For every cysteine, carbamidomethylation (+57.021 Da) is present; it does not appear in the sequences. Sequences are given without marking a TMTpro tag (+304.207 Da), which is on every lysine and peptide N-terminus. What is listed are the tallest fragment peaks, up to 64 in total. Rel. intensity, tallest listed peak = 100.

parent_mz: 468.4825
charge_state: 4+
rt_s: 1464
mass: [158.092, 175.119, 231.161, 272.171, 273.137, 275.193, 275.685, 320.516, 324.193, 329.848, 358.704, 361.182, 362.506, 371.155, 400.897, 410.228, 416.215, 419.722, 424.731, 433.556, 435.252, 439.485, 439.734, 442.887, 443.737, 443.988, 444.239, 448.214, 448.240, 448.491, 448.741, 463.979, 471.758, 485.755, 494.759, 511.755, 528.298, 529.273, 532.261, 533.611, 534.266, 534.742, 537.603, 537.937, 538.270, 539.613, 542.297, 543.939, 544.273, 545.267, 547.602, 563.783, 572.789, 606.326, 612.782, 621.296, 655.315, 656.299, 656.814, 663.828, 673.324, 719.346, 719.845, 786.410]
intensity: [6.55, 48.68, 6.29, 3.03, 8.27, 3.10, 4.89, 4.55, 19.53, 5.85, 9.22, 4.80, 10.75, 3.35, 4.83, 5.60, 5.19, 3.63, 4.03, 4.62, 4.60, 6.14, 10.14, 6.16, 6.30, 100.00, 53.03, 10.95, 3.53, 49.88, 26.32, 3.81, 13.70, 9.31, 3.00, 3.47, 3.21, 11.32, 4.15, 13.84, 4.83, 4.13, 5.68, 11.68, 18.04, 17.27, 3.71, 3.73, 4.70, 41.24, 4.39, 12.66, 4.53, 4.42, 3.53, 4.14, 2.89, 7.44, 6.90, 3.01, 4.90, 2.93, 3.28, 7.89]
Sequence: RADS(+79.97)DRIQPSADR
Est. probability: 99%
PTMs: phosphorylation on S4 | Chemical formula: C66[13C]7H125N24[15N]2O29P | Theoretical neutral mass: 1869.9019 Da | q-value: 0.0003 | Protein: Pleckstrin homology domain-containing family O member 1 (PLEKHO1, Q53GL0) | Measured neutral mass: 1869.901 Da
Peak labels:
158.092,y1-17
175.119,y1
231.161,b1^2
273.137,y5^2
324.193,b3^2
358.704,b4-98^2
361.182,y3
362.506,b6^3
371.155,int. PSAD
416.215,b5-98^2
442.887,b8^3
443.988,prec-98^4
444.239,prec-98^4+i
448.214,y4
463.979,prec-18^4
471.758,y8^2
529.273,y9^2
534.742,b6-17^2
545.267,y5
563.783,y10-98^2
621.296,y11-98^2
655.315,y6-18
656.299,y6-17
656.814,y12-98^2
663.828,b8^2
673.324,y6
786.410,y7

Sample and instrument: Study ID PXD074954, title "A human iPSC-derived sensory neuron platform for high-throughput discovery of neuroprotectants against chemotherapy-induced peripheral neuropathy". Taxon: Homo sapiens. Cleavage enzyme: trypsin. Spectra were acquired by HCD fragmentation; the instrument was Orbitrap Ascend.